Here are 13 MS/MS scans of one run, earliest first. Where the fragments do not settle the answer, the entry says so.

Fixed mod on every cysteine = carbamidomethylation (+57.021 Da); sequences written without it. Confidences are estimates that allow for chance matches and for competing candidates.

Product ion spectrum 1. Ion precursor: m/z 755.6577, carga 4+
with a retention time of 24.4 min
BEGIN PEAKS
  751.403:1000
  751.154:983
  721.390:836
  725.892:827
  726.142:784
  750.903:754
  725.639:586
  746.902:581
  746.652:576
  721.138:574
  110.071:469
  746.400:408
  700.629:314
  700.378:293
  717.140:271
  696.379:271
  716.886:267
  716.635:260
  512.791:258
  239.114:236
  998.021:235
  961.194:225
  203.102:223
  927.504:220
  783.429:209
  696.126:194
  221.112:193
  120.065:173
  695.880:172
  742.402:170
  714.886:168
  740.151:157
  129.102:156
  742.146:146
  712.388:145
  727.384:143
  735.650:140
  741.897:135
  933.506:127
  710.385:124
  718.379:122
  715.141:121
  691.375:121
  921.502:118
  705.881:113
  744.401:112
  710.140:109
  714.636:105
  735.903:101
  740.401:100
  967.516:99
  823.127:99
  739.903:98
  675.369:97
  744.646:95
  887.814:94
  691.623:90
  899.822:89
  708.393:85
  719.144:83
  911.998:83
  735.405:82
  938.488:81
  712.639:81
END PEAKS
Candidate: no peptide assigned

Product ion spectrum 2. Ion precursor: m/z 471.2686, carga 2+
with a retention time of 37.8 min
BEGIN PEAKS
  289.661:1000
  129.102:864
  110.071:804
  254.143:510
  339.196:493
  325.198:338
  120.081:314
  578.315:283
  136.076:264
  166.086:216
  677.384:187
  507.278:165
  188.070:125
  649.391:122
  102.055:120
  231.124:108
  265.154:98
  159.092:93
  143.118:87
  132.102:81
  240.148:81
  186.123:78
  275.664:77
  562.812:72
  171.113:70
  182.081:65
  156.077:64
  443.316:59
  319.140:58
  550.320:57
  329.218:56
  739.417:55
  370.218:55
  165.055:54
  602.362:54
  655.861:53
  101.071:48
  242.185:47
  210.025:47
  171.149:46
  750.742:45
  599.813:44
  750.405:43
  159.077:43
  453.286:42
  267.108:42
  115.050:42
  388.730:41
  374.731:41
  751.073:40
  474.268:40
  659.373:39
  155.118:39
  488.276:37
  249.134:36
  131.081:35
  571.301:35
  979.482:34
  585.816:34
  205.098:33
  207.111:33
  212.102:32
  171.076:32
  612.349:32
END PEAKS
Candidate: RNVHAVVF 90%
Annotation:
ion	m/z
y1	166.086
y2	265.154
b3	370.218
b4	507.278
b4 2+	254.143
b5	578.315
b5 2+	289.661
b6	677.384
b6 2+	339.196
b7 2+	388.730
b6-H2O	659.373
a5	550.320
a6	649.391
int AV-CO	143.118
int AV	171.113
imm. H	110.071
imm. F	120.081

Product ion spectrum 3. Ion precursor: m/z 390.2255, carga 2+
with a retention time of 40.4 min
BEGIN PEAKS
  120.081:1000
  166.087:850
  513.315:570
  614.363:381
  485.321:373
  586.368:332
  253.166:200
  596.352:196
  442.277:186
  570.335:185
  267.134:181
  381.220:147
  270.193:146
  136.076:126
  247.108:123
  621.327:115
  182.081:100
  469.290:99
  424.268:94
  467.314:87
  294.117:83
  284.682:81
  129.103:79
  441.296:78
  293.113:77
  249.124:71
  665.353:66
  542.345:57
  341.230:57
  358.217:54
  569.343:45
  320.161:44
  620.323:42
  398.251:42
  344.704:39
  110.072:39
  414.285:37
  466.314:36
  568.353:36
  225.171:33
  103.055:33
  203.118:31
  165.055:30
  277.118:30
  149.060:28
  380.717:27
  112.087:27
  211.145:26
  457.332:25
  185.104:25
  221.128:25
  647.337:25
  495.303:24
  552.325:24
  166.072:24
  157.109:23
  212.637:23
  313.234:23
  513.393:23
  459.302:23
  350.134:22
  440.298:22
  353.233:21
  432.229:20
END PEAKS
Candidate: RLATATF 95%
Annotation:
ion	m/z
y1	166.087
y2	267.134
b2	270.193
b3	341.230
b4	442.277
b5	513.315
b6	614.363
y2-H2O	249.124
y3-H2O	320.161
b2-NH3	253.166
b4-H2O	424.268
b4-H2O 2+	212.637
b5-H2O	495.303
b6-H2O	596.352
a3	313.234
a4	414.285
a5	485.321
a6	586.368
parent-H2O 2+	381.220
imm. R-NH3	112.087
imm. F	120.081

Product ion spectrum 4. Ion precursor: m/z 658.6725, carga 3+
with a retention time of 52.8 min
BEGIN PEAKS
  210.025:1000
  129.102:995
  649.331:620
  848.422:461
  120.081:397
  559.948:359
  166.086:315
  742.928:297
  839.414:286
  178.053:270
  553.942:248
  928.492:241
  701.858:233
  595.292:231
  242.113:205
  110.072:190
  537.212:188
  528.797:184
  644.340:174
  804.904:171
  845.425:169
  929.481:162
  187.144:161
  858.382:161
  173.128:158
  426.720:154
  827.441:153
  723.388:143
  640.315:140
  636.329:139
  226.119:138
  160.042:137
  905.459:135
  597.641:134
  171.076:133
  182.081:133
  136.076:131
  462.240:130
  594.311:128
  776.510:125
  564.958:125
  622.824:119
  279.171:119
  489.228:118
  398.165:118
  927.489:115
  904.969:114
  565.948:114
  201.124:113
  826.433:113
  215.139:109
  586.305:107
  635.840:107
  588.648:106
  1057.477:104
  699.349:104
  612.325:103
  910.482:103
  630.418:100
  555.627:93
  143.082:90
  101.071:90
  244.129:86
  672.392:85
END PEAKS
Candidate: unassigned

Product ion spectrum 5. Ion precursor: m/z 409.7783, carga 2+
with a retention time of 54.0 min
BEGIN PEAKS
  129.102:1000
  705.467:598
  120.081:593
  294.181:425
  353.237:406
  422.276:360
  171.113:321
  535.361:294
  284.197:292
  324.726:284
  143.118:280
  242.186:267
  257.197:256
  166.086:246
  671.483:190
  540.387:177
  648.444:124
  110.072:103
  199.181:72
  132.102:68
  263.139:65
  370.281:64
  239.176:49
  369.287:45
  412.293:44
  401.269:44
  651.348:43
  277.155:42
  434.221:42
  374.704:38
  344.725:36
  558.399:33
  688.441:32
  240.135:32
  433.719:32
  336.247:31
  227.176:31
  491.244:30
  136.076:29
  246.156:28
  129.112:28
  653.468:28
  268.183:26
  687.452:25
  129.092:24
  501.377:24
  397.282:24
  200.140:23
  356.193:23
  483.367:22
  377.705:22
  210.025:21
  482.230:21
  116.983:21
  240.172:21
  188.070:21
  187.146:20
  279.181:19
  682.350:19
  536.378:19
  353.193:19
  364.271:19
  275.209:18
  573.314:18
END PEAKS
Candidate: LGLIKKF 95%
Annotation:
ion	m/z
y1	166.086
y2	294.181
y3	422.276
y4	535.361
y4 2+	268.183
y5	648.444
y5 2+	324.726
y6	705.467
y6 2+	353.237
b2	171.113
b3	284.197
b4	397.282
b6	653.468
y2-NH3	277.155
y6-NH3	688.441
y6-NH3 2+	344.725
a2	143.118
a4	369.287
parent-NH3 2+	401.269
int LI-CO	199.181
int LI	227.176
int IK	242.186
int KK	257.197
int IKK	370.281
int GLIK	412.293
int LIKK	483.367
imm. F	120.081

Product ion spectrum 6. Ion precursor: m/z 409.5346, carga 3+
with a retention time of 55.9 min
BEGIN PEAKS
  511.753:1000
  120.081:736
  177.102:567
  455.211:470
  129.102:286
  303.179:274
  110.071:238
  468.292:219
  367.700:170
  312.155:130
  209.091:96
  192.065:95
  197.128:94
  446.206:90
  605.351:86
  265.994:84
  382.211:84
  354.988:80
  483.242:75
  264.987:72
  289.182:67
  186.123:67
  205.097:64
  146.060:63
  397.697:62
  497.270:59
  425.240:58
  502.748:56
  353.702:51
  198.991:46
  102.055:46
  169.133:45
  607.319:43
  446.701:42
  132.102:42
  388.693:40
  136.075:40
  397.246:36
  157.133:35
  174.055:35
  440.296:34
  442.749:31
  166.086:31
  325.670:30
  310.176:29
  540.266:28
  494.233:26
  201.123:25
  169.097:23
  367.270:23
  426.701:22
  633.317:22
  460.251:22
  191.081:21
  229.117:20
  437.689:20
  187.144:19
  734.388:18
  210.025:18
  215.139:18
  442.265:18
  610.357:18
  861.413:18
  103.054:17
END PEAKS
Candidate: GFGSDRFGRDL 98%
Annotation:
ion	m/z
y1	132.102
y4	460.251
y5	607.319
y6 2+	382.211
y8 2+	483.242
y9 2+	511.753
b2	205.097
y2-H2O	229.117
y7-NH3	861.413
y9-H2O 2+	502.748
a2	177.102
imm. F	120.081

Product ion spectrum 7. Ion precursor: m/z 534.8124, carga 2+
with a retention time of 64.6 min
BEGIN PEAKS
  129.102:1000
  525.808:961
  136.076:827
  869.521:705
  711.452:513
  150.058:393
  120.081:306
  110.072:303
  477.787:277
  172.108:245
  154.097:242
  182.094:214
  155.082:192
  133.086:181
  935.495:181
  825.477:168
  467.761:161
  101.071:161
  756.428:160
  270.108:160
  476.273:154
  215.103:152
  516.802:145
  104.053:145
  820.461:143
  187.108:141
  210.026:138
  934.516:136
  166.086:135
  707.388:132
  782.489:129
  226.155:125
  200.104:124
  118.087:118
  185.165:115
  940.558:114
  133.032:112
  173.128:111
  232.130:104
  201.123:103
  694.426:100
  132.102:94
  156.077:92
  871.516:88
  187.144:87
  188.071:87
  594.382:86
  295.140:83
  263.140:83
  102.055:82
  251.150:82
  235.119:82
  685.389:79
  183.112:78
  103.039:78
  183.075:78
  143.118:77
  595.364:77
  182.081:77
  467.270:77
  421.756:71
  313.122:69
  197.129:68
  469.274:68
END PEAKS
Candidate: QASAPRILNV 98%
Annotation:
ion	m/z
y1	118.087
y2	232.130
y6	711.452
y7	782.489
y8	869.521
y9	940.558
b2	200.104
b9 2+	476.273
y2-NH3	215.103
y6-NH3	694.426
b2-H2O	182.094
b2-NH3	183.075
b3-NH3	270.108
b7-NH3	707.388
b8-NH3	820.461
b9-NH3	934.516
b9-H2O 2+	467.270
b9-NH3 2+	467.761
a1	101.071
a2	172.108
parent-H2O 2+	525.808

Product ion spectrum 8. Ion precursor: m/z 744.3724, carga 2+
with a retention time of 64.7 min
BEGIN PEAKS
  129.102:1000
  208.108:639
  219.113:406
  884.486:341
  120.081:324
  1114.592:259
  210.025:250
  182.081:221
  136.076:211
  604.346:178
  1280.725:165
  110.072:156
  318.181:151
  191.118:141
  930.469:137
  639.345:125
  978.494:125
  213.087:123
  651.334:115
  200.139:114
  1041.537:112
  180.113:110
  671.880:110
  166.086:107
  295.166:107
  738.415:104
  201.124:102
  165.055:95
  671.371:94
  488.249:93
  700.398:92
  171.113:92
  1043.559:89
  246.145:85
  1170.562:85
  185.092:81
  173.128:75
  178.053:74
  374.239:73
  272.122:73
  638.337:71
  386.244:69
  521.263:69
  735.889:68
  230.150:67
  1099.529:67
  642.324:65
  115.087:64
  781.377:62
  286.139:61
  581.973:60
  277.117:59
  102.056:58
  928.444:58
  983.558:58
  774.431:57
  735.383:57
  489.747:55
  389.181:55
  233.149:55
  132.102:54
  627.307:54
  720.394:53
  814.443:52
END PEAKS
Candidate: FAVADSSKAGATSLY 90%
Annotation:
ion	m/z
y1	182.081
y2	295.166
y11	1099.529
y12	1170.562
b2	219.113
b3	318.181
a2	191.118
int VAD	286.139
imm. F	120.081
imm. Y	136.076

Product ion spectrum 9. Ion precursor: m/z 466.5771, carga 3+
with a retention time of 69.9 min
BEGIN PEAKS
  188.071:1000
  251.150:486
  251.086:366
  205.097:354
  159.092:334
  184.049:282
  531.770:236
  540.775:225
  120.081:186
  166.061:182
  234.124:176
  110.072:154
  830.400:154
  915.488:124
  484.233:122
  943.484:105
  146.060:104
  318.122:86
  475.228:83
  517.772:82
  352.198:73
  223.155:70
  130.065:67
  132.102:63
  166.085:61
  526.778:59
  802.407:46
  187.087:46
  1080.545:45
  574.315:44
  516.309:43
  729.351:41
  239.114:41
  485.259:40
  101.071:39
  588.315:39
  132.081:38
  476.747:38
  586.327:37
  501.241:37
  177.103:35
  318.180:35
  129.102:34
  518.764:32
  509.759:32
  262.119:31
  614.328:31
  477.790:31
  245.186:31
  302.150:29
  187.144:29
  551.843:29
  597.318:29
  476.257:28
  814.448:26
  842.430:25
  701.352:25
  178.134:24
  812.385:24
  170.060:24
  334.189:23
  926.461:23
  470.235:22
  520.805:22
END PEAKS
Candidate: IHTLDDRTQLW 95%
Annotation:
ion	m/z
y1	205.097
y2	318.180
b2	251.150
b3	352.198
b8 2+	476.747
b9	1080.545
b9 2+	540.775
b10 2+	597.318
y1-H2O	187.087
b3-H2O	334.189
b9-H2O 2+	531.770
b10-H2O 2+	588.315
a2	223.155
int DRTQ	501.241
imm. Q	101.071
imm. H	110.072
imm. W	159.092

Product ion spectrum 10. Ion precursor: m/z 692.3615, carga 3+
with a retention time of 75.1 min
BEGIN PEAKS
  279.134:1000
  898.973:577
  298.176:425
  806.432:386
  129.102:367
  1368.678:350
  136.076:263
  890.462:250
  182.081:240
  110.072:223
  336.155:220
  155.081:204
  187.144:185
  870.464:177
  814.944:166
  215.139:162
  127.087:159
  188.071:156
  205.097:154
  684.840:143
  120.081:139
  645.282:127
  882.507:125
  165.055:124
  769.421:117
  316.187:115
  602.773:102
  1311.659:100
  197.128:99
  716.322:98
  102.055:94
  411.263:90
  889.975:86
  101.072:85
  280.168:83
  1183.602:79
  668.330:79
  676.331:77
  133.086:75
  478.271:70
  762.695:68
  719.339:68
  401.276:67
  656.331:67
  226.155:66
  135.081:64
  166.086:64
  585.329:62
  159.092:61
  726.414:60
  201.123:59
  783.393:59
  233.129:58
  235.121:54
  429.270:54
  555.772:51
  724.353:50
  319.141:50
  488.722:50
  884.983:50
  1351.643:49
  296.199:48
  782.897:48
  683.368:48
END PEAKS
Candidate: ITTLPKIDRIEESDQGPY 90%
Annotation:
ion	m/z
y1	182.081
y2	279.134
y3	336.155
b2	215.139
b3	316.187
b4	429.270
b14 2+	806.432
b15 2+	870.464
b16 2+	898.973
b2-H2O	197.128
b3-H2O	298.176
b4-H2O	411.263
b16-H2O 2+	889.975
b16-NH3 2+	890.462
a2	187.144
a4	401.276
int GP-CO	127.087
int GP	155.081
int PK	226.155
imm. Q	101.072
imm. E	102.055
imm. Y	136.076

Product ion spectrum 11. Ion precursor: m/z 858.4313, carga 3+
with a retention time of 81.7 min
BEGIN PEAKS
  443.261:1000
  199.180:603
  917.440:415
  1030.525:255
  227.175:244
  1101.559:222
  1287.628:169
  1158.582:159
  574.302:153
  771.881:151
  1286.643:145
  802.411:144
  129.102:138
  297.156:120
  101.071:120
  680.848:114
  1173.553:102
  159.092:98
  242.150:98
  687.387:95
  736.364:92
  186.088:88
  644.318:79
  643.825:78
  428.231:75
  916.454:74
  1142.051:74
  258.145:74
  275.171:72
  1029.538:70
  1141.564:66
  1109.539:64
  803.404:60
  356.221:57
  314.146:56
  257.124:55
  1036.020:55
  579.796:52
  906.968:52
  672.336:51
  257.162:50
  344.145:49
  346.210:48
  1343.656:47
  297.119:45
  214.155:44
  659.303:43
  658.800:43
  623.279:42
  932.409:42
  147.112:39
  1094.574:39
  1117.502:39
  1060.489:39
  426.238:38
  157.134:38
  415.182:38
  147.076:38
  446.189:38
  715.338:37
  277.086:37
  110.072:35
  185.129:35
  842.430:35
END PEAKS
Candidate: none found

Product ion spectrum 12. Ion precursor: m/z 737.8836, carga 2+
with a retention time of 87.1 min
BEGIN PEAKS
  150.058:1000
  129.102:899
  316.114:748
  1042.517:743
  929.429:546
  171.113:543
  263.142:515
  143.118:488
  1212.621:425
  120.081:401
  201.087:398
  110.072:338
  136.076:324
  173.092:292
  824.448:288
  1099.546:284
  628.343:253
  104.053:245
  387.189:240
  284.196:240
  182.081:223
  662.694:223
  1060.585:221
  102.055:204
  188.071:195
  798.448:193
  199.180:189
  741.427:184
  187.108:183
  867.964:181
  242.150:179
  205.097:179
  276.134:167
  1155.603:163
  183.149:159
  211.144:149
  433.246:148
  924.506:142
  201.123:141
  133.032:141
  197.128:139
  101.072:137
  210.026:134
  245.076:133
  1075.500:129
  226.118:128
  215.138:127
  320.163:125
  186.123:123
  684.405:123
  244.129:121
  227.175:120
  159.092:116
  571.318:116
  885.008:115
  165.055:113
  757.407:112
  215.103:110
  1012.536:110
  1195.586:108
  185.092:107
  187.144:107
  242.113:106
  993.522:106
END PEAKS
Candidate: unknown

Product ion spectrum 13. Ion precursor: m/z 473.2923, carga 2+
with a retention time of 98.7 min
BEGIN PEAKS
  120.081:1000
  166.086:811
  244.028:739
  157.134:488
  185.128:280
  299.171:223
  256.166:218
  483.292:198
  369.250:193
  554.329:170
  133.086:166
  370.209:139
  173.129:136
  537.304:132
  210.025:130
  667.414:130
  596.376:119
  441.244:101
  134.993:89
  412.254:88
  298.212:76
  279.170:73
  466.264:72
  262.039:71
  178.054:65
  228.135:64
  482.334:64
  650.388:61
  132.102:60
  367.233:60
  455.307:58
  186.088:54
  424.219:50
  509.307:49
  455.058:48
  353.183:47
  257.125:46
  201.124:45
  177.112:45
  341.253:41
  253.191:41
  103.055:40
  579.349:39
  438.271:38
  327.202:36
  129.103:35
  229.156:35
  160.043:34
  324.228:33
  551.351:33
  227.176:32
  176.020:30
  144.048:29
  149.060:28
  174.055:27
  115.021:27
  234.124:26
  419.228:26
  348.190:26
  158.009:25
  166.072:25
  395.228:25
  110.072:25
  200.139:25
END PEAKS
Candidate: AIALINALF 90%
Annotation:
ion	m/z
y1	166.086
y2	279.170
b2	185.128
b3	256.166
b4	369.250
b5	482.334
b6	596.376
b7	667.414
b6-NH3	579.349
b7-NH3	650.388
a2	157.134
a4	341.253
int NA	186.088
int IN-CO	200.139
int LI	227.176
int IN	228.135
int IAL	298.212
int INA	299.171
int ALIN	412.254
imm. F	120.081

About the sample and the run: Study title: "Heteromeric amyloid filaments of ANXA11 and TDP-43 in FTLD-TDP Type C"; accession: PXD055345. Material from Homo sapiens was analysed. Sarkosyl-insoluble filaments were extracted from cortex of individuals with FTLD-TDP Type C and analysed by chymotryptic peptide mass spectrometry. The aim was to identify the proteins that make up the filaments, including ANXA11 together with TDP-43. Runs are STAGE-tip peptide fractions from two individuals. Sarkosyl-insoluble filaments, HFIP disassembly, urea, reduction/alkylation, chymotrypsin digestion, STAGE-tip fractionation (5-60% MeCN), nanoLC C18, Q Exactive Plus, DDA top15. Experimental condition: material: prefrontal cortex, sarkosyl-insoluble filament extract; clinical group: FTLD-TDP type C; extract: sarkosyl-insoluble, chymotrypsin digest; fraction: 3. The digestion used chymotrypsin. Spectra were recorded on Q Exactive Plus using HCD fragmentation.